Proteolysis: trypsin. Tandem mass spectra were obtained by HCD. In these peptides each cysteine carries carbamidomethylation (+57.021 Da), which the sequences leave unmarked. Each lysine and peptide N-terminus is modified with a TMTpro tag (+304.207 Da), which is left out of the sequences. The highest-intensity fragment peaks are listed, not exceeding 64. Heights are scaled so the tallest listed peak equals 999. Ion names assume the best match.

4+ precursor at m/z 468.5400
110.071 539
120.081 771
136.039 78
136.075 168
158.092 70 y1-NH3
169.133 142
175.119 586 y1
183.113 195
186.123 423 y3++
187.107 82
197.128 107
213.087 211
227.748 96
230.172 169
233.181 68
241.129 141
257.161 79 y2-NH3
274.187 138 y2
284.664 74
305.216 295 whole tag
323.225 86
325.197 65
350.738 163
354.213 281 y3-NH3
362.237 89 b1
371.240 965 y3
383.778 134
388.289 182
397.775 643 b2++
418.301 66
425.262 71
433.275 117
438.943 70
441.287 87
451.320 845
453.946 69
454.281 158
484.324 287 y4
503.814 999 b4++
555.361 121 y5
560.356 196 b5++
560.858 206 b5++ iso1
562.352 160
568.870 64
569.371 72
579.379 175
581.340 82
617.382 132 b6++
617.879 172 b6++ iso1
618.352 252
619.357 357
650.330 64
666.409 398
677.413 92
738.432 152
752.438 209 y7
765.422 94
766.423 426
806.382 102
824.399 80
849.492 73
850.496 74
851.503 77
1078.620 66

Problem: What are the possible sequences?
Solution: GKPDLNT(-18.01)ALPVR, probability 90%

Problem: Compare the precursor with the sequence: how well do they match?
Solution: The error is +1.2 ppm, given a calculated m/z of 468.5394.

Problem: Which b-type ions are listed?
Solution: b1, b2, b4, b5 and b6.

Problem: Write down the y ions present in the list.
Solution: y1, y2, y3, y4, y5 and y7.

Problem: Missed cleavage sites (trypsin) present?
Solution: The peptide contains none.